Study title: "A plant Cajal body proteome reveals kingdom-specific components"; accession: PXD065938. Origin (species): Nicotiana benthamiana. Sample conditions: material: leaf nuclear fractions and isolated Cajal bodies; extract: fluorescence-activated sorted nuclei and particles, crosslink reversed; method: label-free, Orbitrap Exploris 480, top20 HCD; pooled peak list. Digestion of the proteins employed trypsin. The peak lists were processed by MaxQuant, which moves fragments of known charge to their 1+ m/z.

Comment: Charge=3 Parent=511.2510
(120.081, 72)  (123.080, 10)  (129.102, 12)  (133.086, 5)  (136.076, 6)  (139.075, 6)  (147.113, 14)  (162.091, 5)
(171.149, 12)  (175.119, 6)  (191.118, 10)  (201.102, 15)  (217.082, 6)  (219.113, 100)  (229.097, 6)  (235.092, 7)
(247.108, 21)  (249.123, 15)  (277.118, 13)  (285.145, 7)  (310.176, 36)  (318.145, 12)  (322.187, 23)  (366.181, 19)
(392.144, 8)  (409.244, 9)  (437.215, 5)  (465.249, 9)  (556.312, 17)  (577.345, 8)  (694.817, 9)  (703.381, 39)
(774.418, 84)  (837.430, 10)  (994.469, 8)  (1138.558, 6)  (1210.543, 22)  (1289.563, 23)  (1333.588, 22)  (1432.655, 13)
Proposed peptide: VVFVPWVETDFR and a potassium ion in place of a proton (+37.956 Da), position not fixed by the fragments (leaning, 75%)
Peak labels:
y3++ 219.113
immonium F 120.081
y2+ 322.187
y10+ 1333.588
b10+ 1210.543
y11+ 1432.655
a2+ 171.149
b8+ 994.469
y1+ 175.119
y3+ 437.215